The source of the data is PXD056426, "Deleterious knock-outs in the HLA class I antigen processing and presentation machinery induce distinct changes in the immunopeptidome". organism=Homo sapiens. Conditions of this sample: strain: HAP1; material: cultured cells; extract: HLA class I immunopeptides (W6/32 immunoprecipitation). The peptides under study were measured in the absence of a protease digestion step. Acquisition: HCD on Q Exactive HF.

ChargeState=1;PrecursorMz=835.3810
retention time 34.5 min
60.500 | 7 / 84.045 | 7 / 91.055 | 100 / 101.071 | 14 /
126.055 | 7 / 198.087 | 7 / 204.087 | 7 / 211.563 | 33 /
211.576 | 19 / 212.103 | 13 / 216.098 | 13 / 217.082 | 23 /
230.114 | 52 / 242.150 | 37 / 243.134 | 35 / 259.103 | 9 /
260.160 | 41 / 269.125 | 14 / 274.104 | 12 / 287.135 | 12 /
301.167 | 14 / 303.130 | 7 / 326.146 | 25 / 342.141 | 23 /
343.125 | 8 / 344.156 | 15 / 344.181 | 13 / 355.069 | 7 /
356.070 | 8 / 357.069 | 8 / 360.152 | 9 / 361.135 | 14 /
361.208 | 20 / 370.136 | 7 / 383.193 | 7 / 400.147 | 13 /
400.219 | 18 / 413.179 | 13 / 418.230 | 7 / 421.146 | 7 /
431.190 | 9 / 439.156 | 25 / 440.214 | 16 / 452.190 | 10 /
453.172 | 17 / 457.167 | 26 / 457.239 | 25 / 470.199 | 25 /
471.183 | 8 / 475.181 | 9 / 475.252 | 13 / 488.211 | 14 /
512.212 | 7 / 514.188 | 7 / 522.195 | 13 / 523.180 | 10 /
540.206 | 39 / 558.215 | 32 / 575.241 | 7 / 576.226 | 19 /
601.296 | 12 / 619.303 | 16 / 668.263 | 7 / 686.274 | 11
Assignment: SEGSGGTQL
Estimated confidence: 0.99
Competing matches: none close
PTMs: none | Calculated mass: 834.3719 Da | Intensity explained: 42% | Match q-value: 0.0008 | Protein's organism: Homo sapiens
Fragment annotation: imm(E-H2O) (84.045), imm(Q) (101.071), internal-GGT-H2O (198.087), internal-GGT (216.098), b2 (217.082), y2-H2O (242.150), internal-GSGG (259.103), y2 (260.160), internal-GTQ-H2O (269.125), b3 (274.104), internal-GTQ (287.135), internal-SGGT (303.130), b4-H2O (343.125), internal-GGTQ (344.156), b4 (361.135), y3 (361.208), b5-H2O (400.147), y4-H2O (400.219), y4 (418.230), b6-H2O (457.167), y5-H2O (457.239), b6 (475.181), y5 (475.252), b7-H2O (558.215), b7 (576.226), y7-H2O (601.296), y7 (619.303), b8-H2O (686.274)